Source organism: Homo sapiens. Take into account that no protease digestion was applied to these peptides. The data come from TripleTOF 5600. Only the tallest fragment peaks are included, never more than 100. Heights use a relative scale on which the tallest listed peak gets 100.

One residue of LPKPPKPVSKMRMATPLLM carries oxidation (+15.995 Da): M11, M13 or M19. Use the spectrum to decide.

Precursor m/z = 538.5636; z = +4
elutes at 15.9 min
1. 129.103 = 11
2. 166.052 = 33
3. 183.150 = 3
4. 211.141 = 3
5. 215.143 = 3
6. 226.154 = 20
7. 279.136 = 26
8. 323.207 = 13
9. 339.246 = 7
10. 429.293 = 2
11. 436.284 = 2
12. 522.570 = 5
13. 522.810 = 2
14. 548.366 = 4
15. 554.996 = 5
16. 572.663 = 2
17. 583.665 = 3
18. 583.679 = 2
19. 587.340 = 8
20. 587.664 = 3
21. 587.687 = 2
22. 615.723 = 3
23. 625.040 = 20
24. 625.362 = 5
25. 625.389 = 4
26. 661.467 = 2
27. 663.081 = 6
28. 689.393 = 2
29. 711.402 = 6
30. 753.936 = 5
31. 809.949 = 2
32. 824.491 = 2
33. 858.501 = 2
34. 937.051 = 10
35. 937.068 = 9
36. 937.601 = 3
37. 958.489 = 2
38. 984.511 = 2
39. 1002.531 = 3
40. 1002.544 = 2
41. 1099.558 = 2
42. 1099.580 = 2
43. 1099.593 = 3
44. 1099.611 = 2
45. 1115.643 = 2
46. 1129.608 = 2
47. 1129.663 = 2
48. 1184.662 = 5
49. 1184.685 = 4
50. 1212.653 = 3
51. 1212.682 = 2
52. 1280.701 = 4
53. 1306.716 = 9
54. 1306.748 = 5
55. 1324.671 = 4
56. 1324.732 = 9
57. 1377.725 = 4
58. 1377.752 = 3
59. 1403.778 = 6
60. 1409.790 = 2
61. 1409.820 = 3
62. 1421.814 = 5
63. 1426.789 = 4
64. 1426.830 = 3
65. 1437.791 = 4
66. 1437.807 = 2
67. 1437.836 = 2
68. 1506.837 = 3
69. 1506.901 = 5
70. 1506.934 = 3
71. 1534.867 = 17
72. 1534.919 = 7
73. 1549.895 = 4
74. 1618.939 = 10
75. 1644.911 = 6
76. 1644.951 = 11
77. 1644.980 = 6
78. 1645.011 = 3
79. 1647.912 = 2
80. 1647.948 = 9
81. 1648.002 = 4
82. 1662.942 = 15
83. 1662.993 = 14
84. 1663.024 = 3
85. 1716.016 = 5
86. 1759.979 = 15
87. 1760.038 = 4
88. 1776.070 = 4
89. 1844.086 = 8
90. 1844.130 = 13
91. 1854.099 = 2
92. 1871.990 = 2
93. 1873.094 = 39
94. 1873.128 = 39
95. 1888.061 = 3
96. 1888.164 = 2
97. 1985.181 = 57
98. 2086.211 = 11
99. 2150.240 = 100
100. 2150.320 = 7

LPKPPKPVSKMRMATPLLM[Oxidation], modified at M19. Placement on M19 fits y1 at 166.052, y2 at 279.136 and b17 at 1873.094; placement on M13 does not. Looking at y1 at 166.052, y2 at 279.136 and b17 at 1873.094, the match is with M19, not with M11.

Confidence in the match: firm
Assignments:
b17: 1873.094
y1: 166.052
y2: 279.136
b17³⁺: 625.040
b15: 1662.942
b16: 1759.979
PKP internal: 323.207
b15-H2O: 1644.951
y14: 1618.939
b17²⁺: 937.051
b16³⁺: 587.340
b3: 339.246
prec-CH4SO⁴⁺: 522.570
b15³⁺: 554.996
y13-CH4SO: 1426.789
y2-CH4SO: 215.143
b2: 211.141
a2: 183.150
y14²⁺: 809.949
y15²⁺: 858.501
b8²⁺: 429.293
b4: 436.284
y15³⁺: 572.663